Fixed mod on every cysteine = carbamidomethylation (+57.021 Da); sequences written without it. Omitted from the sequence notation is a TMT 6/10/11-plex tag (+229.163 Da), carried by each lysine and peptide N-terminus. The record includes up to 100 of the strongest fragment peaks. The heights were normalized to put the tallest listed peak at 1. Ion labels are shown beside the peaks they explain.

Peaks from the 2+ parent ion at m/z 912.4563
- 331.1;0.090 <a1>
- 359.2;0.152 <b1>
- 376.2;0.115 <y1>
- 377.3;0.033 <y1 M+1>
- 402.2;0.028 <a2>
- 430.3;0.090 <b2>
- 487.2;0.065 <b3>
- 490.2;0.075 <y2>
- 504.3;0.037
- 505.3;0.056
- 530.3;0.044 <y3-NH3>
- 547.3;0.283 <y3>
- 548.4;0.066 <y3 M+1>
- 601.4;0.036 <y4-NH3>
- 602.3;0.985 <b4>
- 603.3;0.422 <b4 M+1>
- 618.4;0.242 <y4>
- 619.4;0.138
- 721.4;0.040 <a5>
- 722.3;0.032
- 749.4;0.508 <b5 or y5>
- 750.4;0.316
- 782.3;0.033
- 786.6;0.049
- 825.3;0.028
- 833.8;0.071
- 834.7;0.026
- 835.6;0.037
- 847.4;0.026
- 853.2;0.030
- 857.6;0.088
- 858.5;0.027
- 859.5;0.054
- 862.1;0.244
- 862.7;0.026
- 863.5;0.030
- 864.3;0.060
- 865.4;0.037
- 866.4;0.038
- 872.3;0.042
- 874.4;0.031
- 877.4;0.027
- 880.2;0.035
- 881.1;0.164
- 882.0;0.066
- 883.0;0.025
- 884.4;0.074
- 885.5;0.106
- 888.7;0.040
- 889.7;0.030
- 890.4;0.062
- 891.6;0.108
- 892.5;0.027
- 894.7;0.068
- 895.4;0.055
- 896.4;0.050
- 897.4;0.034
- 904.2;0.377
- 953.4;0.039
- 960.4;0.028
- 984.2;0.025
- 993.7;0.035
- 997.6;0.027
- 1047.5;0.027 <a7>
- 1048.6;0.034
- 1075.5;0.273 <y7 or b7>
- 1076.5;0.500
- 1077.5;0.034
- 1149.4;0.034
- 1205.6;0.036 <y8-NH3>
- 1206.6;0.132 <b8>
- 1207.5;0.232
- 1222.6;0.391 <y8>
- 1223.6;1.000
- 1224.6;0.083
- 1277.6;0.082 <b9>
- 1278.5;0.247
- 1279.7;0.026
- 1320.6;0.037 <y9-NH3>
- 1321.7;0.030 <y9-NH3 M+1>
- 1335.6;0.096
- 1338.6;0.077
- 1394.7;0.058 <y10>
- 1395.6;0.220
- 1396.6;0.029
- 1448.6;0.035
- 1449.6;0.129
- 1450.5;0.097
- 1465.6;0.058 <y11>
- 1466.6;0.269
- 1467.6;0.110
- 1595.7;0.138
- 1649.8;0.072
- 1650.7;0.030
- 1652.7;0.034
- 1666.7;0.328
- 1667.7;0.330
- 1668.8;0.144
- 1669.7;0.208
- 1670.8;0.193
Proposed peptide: EAGDFYYMAGNK - 0.99
Modified residues: only the fixed ones; Monoisotopic mass: 1822.8966 Da; Mass error: +0.8 ppm; Matched intensity: 36%; Backbone bonds with an ion: 8 of 11; Organism: Homo sapiens

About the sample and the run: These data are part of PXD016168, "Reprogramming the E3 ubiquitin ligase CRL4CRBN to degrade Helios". This sample is of Homo sapiens origin. Cleaved with trypsin. Measured on Orbitrap Fusion Lumos (CID). Expect fragment mass errors of up to 0.5 m/z.